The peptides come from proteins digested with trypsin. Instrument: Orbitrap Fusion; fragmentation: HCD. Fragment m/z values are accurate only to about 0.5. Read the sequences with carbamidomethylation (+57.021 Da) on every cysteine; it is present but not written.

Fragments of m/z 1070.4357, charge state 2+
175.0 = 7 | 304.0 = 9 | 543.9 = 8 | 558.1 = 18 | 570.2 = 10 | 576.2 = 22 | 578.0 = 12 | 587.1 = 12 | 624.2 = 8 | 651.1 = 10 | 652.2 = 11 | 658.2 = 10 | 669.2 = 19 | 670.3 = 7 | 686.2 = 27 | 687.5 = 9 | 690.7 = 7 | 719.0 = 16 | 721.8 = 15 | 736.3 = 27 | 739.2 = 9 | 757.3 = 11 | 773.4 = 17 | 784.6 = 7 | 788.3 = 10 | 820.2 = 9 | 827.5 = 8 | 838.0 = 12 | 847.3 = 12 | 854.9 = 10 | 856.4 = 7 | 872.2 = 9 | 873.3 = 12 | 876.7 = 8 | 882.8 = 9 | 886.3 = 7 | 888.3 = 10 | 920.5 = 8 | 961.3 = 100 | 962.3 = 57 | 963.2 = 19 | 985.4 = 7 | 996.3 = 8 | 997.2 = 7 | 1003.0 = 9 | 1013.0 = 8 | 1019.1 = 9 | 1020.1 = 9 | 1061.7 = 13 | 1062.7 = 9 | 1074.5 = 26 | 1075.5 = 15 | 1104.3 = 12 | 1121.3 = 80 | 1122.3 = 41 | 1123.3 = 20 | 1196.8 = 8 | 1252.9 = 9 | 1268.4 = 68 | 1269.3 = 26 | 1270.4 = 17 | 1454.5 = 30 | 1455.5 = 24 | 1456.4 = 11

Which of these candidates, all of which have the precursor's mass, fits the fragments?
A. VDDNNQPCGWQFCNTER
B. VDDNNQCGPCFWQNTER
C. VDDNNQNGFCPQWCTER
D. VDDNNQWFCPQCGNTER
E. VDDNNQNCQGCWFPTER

Option D: VDDNNQWFCPQCGNTER. The b and y ion matches total 6 for A, 6 for B, 6 for C, 13 for D and 6 for E.

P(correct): 99%
Labelled peaks: 175.0 y1 | 304.0 y2 | 576.2 y5 | 736.3 y6 | 961.3 y8 | 1121.3 y9 | 1268.4 y10 | 1454.5 y11 | 558.1 b5 | 686.2 b6 | 872.2 b7 | 847.3 y7-NH3 | 669.2 b6-NH3 | 658.2 a6 | 670.3 b6-NH3+i | 962.3 y8+i | 1122.3 y9+i | 1269.3 y10+i | 1455.5 y11+i